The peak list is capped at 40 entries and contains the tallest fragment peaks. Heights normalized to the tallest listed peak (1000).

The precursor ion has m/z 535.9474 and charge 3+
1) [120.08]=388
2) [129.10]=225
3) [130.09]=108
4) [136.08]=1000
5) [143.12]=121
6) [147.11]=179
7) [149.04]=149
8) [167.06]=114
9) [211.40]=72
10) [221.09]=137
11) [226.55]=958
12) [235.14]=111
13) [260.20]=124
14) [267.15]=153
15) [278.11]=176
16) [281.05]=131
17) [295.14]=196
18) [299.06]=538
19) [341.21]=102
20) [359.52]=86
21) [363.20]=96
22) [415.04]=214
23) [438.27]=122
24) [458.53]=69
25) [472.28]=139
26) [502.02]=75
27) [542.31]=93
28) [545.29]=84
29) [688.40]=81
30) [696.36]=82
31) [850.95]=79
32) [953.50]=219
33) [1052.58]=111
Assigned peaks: 147.11 [y1]; 260.20 [y2]; 472.28 [y4]; 696.36 [y6]; 953.50 [y9]; 1052.58 [y10]; 221.09 [b2]; 278.11 [b3]; 129.10 [y1-H2O]; 130.09 [y1-NH3]; 136.08 [imm(Y)]
Possible identities:
#1 YGGIYVGSLSHPDIK | 99%
Modified residues: none; Formula: C74H112N18O22; Theoretical neutral mass: 1604.8199 Da; Mass error: +0.3 ppm; Backbone bonds with an ion: 8 of 14; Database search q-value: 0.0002; Source protein: Pyruvate decarboxylase (FOMPIDRAFT_1025354, S8DTF3); Neutral mass: 1604.820 Da

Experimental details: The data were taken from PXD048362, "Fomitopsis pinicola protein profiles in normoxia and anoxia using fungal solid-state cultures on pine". The sample originates from Fomitopsis pinicola. The proteins underwent trypsin digestion. Measurements were performed with Orbitrap Exploris 480 as the instrument.